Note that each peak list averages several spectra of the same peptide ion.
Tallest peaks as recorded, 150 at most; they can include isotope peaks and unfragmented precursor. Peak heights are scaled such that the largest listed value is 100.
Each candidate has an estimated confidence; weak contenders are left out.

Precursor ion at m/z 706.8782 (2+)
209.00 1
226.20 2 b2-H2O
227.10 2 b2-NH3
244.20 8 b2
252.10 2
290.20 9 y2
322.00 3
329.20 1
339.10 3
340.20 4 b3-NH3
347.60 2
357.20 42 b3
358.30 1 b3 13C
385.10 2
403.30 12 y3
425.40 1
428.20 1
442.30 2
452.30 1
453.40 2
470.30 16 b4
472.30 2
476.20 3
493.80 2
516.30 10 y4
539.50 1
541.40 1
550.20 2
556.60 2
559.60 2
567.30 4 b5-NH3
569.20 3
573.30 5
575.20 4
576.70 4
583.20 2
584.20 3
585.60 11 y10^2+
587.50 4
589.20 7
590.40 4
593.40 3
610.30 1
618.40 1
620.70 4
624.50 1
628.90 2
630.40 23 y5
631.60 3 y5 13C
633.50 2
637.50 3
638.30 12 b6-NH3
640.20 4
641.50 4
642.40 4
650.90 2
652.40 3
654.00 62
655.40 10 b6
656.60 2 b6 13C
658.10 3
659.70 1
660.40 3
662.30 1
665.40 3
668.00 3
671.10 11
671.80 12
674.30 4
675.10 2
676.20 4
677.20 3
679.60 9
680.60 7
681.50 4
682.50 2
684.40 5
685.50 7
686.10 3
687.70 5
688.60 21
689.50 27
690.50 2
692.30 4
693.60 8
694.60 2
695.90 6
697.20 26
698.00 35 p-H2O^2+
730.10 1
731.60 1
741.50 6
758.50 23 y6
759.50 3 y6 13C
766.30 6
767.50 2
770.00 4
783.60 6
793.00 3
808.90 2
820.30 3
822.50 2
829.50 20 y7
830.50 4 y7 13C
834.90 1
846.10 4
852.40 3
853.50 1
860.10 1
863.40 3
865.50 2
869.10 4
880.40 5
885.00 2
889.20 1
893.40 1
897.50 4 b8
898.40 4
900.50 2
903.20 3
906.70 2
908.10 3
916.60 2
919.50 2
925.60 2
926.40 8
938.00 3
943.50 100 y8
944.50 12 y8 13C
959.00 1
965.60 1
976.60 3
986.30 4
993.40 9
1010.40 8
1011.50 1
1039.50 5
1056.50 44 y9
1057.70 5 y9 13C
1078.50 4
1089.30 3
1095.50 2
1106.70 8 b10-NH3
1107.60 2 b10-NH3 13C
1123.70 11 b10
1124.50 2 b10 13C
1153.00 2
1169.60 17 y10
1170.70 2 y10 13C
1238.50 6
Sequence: NELINAQNLLDR
Confidence: 99%
Mods: none
Formula: C59H101N19O21
Explained intensity: 48%
Protein: Spindle pole body protein pcp1 (pcp1, Q92351)
Species: Schizosaccharomyces pombe
Residues the ladder does not order: N1-E2, D11-R12

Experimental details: The material is from Schizosaccharomyces pombe. Fragmented using CID. MS2 resolution: low (0.5 m/z tolerance).